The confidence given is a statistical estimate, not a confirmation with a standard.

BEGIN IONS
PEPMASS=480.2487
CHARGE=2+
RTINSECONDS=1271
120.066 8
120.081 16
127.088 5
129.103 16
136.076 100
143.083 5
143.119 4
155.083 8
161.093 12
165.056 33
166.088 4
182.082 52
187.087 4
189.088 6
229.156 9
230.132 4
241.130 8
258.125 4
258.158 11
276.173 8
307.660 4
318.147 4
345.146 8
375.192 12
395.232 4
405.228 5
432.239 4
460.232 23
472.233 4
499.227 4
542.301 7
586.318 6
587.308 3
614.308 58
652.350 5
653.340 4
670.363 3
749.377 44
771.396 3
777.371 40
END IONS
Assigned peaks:
120.066 → y1
120.081 → F immonium
161.093 → a2
189.088 → b2
395.232 → y3
542.301 → y4
652.350 → y5-18
653.340 → y5-17
670.363 → y5
Interpretation: TSTQFKFT (90%)
Mass error: +7.1 ppm
Cleavages seen: 5 of 7
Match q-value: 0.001
Neutral mass: 958.483 Da
Peptide ends: one end was not made by the enzyme
Stretches of unproven order: T1-S2, K6-F7

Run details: The sample material stems from Desulfofundulus sp. TPOSR. The protease here was trypsin. Spectra from Orbitrap Exploris 480, fragmentation method HCD.